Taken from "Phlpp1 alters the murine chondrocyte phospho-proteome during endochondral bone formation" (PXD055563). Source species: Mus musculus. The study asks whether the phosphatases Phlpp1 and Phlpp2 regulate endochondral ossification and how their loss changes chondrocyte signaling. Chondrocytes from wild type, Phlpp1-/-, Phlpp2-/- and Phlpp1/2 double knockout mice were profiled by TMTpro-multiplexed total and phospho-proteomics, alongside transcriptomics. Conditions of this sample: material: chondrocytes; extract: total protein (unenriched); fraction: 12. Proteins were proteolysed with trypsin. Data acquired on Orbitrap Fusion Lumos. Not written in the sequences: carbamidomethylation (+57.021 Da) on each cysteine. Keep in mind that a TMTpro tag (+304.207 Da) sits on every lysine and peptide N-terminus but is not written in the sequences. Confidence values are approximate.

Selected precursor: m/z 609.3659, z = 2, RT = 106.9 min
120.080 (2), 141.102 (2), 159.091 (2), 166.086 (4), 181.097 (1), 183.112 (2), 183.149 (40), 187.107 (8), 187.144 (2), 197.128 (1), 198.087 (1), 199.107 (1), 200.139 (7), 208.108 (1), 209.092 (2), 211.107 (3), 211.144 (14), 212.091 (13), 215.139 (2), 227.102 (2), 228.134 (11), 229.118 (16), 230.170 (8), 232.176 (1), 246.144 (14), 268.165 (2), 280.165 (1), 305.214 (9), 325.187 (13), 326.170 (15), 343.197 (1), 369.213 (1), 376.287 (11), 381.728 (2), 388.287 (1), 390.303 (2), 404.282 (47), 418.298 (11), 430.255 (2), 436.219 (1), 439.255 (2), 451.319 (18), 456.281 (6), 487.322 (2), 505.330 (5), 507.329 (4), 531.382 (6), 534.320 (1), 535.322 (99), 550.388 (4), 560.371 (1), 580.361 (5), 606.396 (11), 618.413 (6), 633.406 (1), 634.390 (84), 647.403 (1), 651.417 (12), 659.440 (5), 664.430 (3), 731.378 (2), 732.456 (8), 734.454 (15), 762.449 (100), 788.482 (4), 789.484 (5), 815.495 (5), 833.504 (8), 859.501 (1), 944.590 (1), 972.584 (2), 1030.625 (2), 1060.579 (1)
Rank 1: VMVQPINL
Confidence in the match: very strong
PTMs: only the fixed ones
Mass error: -0.1 ppm
Cleavages seen: 6 of 7
Species: Mus musculus
Annotation: y2 at 246.144 | y4 at 456.281 | b1 at 404.282 | b2 at 535.322 | b3 at 634.390 | b4 at 762.449 | b5 at 859.501 | b6 at 972.584 | y2-H2O at 228.134 | y2-NH3 at 229.118 | y4-NH3 at 439.255 | a1 at 376.287 | a2 at 507.329 | a3 at 606.396 | a4 at 734.454 | a6 at 944.590 | internal-PI-CO at 183.149 | internal-PI at 211.144 | internal-VQP at 325.187 | intact tag at 305.214